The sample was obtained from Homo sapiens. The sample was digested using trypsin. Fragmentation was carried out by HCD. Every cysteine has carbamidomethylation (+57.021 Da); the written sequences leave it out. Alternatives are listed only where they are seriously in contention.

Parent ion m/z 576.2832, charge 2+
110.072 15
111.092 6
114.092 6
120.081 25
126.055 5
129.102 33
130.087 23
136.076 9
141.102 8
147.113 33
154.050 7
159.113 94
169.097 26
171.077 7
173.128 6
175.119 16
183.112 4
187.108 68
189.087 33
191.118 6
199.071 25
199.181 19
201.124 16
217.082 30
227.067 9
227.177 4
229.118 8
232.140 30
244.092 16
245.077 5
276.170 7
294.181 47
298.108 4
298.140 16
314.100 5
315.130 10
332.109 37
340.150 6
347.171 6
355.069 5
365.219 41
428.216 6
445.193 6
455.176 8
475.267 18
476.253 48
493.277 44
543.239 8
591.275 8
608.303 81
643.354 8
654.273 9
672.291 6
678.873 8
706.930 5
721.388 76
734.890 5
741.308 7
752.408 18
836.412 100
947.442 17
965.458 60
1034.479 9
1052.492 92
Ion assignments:
y1 +K	147.113
y2 +F	294.181
y3 +A	365.219
y4 +Q	493.277
y5 +N[Deamidated]	608.303
y6 +L	721.388
y7 +D	836.412
y8 +E	965.458
y9 +S	1052.492
b2 +VS	187.108
y1-H2O	129.102
y1-NH3	130.087
y2-H2O	276.170
y4-H2O	475.267
y4-NH3	476.253
y5-NH3	591.275
y8-H2O	947.442
y9-H2O	1034.479
b2-H2O	169.097
b3-H2O	298.140
a2	159.113
internal SE-CO	189.087
internal SE-H2O	199.071
internal DL-CO	201.124
internal SE	217.082
internal ED-H2O	227.067
internal DL	229.118
internal N[Deamidated]Q	244.092
internal ED	245.077
internal SED-H2O	314.100
internal N[Deamidated]QA	315.130
internal SED	332.109
internal QAF	347.171
internal LN[Deamidated]QA	428.216
internal SEDL	445.193
imm. F	120.081
Ranked matches:
1) VSEDLN[Deamidated]QAFK - 0.98
PTMs: deamidation on N6
Chemical formula: C50H78N12O19
Precursor mass error: +1.1 ppm
Bond coverage: 9 of 9
Species: Homo sapiens